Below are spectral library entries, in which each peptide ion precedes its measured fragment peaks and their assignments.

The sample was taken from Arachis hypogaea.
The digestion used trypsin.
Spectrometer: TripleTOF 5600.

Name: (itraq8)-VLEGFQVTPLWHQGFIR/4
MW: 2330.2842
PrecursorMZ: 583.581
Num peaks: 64
102.052 171
106.062 799
107.068 113
110.069 138 imm. H
143.100 235
145.099 97
147.107 170
153.106 138
159.095 186
175.117 227 y(1)
177.100 125
183.147 138
201.121 130
201.183 189
211.140 138
215.138 138
219.191 106
243.136 138
255.083 195
268.156 146
276.132 113
305.209 293
333.153 134
376.287 153 a(1)
404.275 999 b(1)
418.297 424
446.235 99
451.319 287
492.294 188 y(4)
517.357 349 b(2)
517.389 113
519.351 188
547.331 406
547.351 474
577.315 252 y(9)++
620.359 341 y(5)
632.440 98
646.415 146 b(3)
660.432 277
703.416 380
703.437 404 b(4)
713.364 227
713.397 268
746.361 124
749.399 98
757.384 138
757.415 360 y(6)
757.421 196
757.445 148
789.464 335
789.495 114
790.485 178
844.431 101
943.492 179 y(7)
943.518 228
1056.575 113 y(8)
1056.579 140
1123.539 113
1153.620 208 y(9)
1153.648 155
1153.686 180
1154.650 187
1254.684 275 y(10)
1465.790 115
Chance of being right: 0.99

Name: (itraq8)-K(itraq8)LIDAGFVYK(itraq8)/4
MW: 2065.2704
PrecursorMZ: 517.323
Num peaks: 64
136.071 807
137.073 65
141.087 101
143.100 205
145.097 185
147.106 120
159.095 132
160.082 79
161.105 93
163.104 92
201.179 521
203.175 80
203.186 112
205.185 112
215.115 112
219.191 299
221.187 139
259.088 139
305.195 57
305.203 112
305.212 236 whole tag
322.235 79
323.223 59
362.231 67
376.225 59
388.288 69
396.193 93
404.267 67
450.318 59
451.309 856 y(1)
451.335 262
461.304 59
475.313 60
528.379 64
534.330 61
540.339 63
586.351 75
603.382 86
604.902 59
614.368 472
614.373 100
614.387 618 y(2)
614.415 151
650.419 60
677.417 239 b(7)++
677.904 72
677.938 81
713.455 138 y(3)
727.460 59
737.510 403 b(1)
774.495 87
822.589 85 a(2)
850.581 310 b(2)
902.571 87
935.665 124
963.680 199 b(3)
1021.649 68
1033.652 132
1078.689 469
1078.720 450 b(4)
1149.760 224 b(5)
1206.762 999 b(6)
1325.800 204
1325.855 257
Chance of being right: 0.99

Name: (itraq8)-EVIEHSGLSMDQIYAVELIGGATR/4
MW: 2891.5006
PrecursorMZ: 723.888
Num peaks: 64
110.067 242
136.073 796 imm. Y
159.093 156
171.111 166 internal GL
175.117 194 y(1)
201.182 175
219.187 280
229.116 178
235.105 138 internal YA
255.083 137
259.137 138 y(2)-NH3
330.169 136
378.104 139
378.117 363
404.220 251 y(4)
434.255 250 b(1)
435.248 137
444.219 156 y(5)-NH3
451.311 233
451.326 252
461.245 999 y(5)
461.273 184
491.188 150
491.200 158
533.319 259 b(2)
574.329 508 y(6)
614.373 175
646.396 225 b(3)
687.403 166 y(7)
687.430 453
688.421 180
694.368 163 b(10)++
715.435 168
751.877 499 b(11)++
752.392 176
775.438 193
775.457 194 b(4)
775.481 165
801.906 165
816.472 277 y(8)
816.491 221
844.461 211
872.459 295 b(13)++
915.516 175 y(9)
916.536 163
986.547 184 y(10)
986.605 185
999.529 167
999.544 159 b(6)
1038.548 153 b(7)-H2O
1038.561 222
1056.557 372 b(7)
1141.648 186 a(8)
1149.644 248 y(11)
1169.648 231 b(8)
1238.680 516 b(9)-H2O
1256.681 387 b(9)
1369.709 174 b(10)-H2O
1503.722 378
1520.775 276
1630.808 961 b(12)
1631.775 304
1631.897 323
1906.963 201 b(14)
Chance of being right: 0.99

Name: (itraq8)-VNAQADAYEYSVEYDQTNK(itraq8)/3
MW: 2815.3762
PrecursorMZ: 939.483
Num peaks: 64
136.070 999
141.086 149
143.097 290
145.103 190
147.104 160
159.098 277
163.111 149
175.115 191
201.177 638
203.179 227
205.184 117
219.190 394
221.191 137
265.118 138
275.103 150
293.113 361
305.202 201
305.224 116
316.149 119
323.216 127
344.122 111
360.199 284
362.130 140
362.231 147
404.273 434 b(1)
404.291 191
451.317 478 y(1)
451.340 117
518.324 338 b(2)
548.347 108 y(2)-NH3
565.372 191 y(2)
566.359 123
572.269 150
572.301 159
589.380 158
623.411 128
666.411 254 y(3)
667.276 108
668.357 137
717.427 137 b(4)
717.434 541
735.369 116
788.471 159 b(5)
789.453 113
794.479 222 y(4)
885.471 130 b(6)-H2O
903.459 201
903.492 551 b(6)
903.521 404
909.535 138
974.497 287
974.527 179 b(7)
974.539 743
975.574 129
1072.567 305 y(6)
1108.608 171
1137.592 425 b(8)
1138.641 195
1201.605 253 y(7)
1201.661 116
1266.646 414 b(9)
1266.691 222
1429.717 119 b(10)
1498.720 163 b(11)-H2O
Chance of being right: 0.99